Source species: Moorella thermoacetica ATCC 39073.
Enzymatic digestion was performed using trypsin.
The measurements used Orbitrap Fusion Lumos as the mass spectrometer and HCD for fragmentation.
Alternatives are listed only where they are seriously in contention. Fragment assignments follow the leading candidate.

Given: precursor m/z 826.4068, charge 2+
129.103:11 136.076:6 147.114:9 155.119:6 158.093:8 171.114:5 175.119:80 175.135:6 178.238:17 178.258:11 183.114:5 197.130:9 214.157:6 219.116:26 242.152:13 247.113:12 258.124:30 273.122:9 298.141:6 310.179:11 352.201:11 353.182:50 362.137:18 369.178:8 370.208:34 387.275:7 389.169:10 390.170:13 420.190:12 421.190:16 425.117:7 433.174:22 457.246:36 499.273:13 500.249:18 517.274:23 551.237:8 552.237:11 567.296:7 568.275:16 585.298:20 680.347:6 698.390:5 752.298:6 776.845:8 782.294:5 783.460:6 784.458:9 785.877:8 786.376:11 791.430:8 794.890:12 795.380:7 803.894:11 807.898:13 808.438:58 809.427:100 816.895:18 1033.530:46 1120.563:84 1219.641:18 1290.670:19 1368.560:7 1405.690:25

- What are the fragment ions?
  136.076  immonium Y
158.093  y1-NH3
175.119  y1
183.114  b2-CH4SO
219.116  a2
247.113  b2
298.141  b3-CH4SO
362.137  b3
369.178  b4-CH4SO
387.275  y3
433.174  b4
517.274  y8 2+
1033.530  y8
1120.563  y9
1219.641  y10
1290.670  y11
1405.690  y12

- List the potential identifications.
  M[Oxidation]VDAVSPEQYEIVR, 99%